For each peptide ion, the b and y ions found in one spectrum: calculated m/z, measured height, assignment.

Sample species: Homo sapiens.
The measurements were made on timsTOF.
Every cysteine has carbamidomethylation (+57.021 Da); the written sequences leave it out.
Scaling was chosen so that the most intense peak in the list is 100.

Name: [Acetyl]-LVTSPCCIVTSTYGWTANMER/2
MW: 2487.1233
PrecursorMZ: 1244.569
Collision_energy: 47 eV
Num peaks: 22
304.162 65 y2
356.218 72 b3
435.202 21 y3
540.303 80 b5
549.245 94 y4
620.282 87 y5
700.333 54 b6
721.330 72 y6
860.364 40 b7
907.409 51 y7
964.431 29 y8
973.448 63 b8
1072.517 88 b9
1127.494 30 y9
1173.564 63 b10
1228.542 53 y10
1260.596 46 b11
1315.574 100 y11
1416.621 26 y12
1515.690 23 y13
1581.729 24 b14
1628.774 32 y14

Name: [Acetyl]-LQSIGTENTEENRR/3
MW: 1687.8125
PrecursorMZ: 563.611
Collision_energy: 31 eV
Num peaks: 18
284.160 6 b2
371.193 7 b3
445.263 15 y3
459.723 10 y7²⁺
484.277 5 b4
524.244 6 y8²⁺
574.306 5 y4
574.768 9 y9²⁺
603.279 52 y10²⁺
659.821 20 y11²⁺
703.337 100 y12²⁺
703.348 63 y5
767.366 24 y13²⁺
804.396 8 y6
885.431 6 b8
918.439 3 y7
1047.481 2 y8
1205.551 3 y10

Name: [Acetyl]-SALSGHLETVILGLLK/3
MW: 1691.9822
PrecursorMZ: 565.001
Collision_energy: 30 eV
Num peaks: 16
401.203 100 b4
430.302 38 y4
519.267 68 b10²⁺
543.386 31 y5
595.283 50 b6
646.900 94 y12²⁺
656.471 59 y6
660.862 72 b13²⁺
690.417 71 y13²⁺
746.958 72 y14²⁺
755.539 89 y7
782.477 84 y15²⁺
856.587 37 y8
985.629 55 y9
1098.713 27 y10
1150.610 50 b11

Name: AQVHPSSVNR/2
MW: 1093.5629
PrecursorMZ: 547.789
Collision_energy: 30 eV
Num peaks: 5
299.171 36 b3
436.230 32 b4
659.347 53 y6
796.406 70 y7
895.474 100 y8

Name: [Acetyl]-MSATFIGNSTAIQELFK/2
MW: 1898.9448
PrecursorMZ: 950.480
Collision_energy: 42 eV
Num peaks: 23
294.181 28 y2
332.127 34 b3
407.265 19 y3
433.175 100 b4
536.308 15 y4
580.244 72 b5
664.366 17 y5
693.328 58 b6
750.349 33 b7
777.451 20 y6
848.488 21 y7
864.392 29 b8
949.535 24 y8
951.424 21 b9
1036.567 24 y9
1052.472 36 b10
1150.610 33 y10
1207.632 54 y11
1236.593 18 b12
1320.716 18 y12
1364.651 30 b13
1467.784 21 y13
1639.869 13 y15

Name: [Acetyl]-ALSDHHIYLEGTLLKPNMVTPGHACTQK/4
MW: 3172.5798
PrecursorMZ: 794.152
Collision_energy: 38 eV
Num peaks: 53
275.171 35 y2
314.171 53 b3
352.162 30 b6²⁺
372.677 41 y6²⁺
376.219 40 y3
401.187 58 y7²⁺
429.198 25 b4
449.714 100 y8²⁺
490.235 60 b8²⁺
500.237 79 y9²⁺
536.250 25 y4
546.777 47 b9²⁺
549.772 67 y10²⁺
566.257 37 b5
607.287 31 y5
611.299 60 b10²⁺
615.292 72 y11²⁺
639.809 44 b11²⁺
690.333 76 b12²⁺
703.316 54 b6
720.840 29 y13²⁺
744.346 21 y6
746.875 15 b13²⁺
784.887 27 y14²⁺
801.367 26 y7
803.417 41 b14²⁺
816.400 29 b7
841.429 52 y15²⁺
867.465 47 b15²⁺
897.971 39 y16²⁺
898.420 76 y8
948.495 63 y17²⁺
973.013 32 b17²⁺
977.006 36 y18²⁺
979.463 36 b8
999.468 53 y9
1038.533 36 b18²⁺
1041.527 43 y19²⁺
1088.067 38 b19²⁺
1092.547 15 b9
1098.069 16 y20²⁺
1098.536 38 y10
1138.591 26 b20²⁺
1179.601 36 y21²⁺
1221.590 25 b10
1229.577 24 y11
1304.672 24 y23²⁺
1343.620 20 y12
1379.659 23 b12
1399.691 19 b25²⁺
1440.672 19 y13
1492.743 31 b13
1605.827 32 b14

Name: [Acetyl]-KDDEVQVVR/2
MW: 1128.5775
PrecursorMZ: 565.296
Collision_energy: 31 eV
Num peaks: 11
286.140 62 b2
373.256 47 y3
401.167 32 b3
501.314 48 y4
530.209 23 b4
600.383 32 y5
629.278 25 b5
729.425 42 y6
844.452 32 y7
856.405 53 b7
959.479 100 y8

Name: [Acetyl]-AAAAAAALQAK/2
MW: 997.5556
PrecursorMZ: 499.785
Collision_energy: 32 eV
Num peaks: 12
256.129 67 b3
327.166 23 b4
346.208 34 y3
398.203 70 b5
459.293 45 y4
469.241 17 b6
530.330 59 y5
601.367 41 y6
672.404 100 y7
743.441 40 y8
814.478 98 y9
885.515 17 y10

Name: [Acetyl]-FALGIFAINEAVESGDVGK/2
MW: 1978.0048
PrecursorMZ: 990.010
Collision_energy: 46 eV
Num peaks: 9
431.229 100 b4
544.313 89 b5
790.394 99 y8
861.431 61 y9
875.503 75 b8
990.474 29 y10
1104.517 40 y11
1288.638 37 y13
1435.706 61 y14

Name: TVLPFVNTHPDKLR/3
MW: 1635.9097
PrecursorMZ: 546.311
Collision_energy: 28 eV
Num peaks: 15
201.123 21 b2
288.203 35 y2
314.207 18 b3
416.298 28 y3
490.767 18 y8²⁺
531.325 10 y4
540.301 25 y9²⁺
613.836 25 y10²⁺
628.378 37 y5
662.362 100 y11²⁺
718.904 42 y12²⁺
765.437 6 y6
866.484 12 y7
980.527 18 y8
1079.596 12 y9

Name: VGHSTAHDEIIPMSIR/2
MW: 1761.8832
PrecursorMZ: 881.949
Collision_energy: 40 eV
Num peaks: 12
381.188 100 b4
553.273 36 b6
603.328 15 y5
690.332 32 b7
716.412 56 y6
805.359 50 b8
829.496 58 y7
1047.485 31 b10
1073.566 31 y9
1160.569 40 b11
1281.662 31 y11
1588.779 44 b15

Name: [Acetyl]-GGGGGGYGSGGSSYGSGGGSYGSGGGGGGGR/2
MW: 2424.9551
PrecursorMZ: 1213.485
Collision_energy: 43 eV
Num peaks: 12
346.183 28 y4
517.248 83 y7
548.210 87 b7
574.269 54 y8
661.301 100 y9
718.323 48 y10
749.285 72 b10
881.386 54 y11
893.338 86 b12
1139.482 43 y15
1283.536 88 y17
1458.552 56 b19

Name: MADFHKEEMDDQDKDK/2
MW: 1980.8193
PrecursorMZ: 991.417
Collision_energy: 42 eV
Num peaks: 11
262.140 33 y2
505.262 41 y4
602.239 100 b5
633.320 57 y5
730.334 29 b6
748.347 41 y6
859.377 44 b7
988.419 26 b8
994.415 40 y8
1123.457 27 y9
1234.487 39 b10

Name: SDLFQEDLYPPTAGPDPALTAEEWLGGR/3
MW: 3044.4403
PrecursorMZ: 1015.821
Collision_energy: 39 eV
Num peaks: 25
289.162 35 y3
463.219 27 b4
509.751 50 y9²⁺
588.325 33 y5
591.277 47 b5
650.338 29 y12²⁺
717.368 24 y6
720.320 24 b6
756.378 30 y14²⁺
784.889 56 y15²⁺
820.407 71 y16²⁺
835.347 16 b7
846.410 23 y7
917.448 41 y8
919.458 33 y18²⁺
948.431 34 b8
967.984 100 y19²⁺
1018.495 16 y9
1049.516 31 y20²⁺
1111.494 43 b9
1131.579 17 y10
1228.092 9 y23²⁺
1299.669 26 y12
1406.647 22 b12
1534.706 18 b14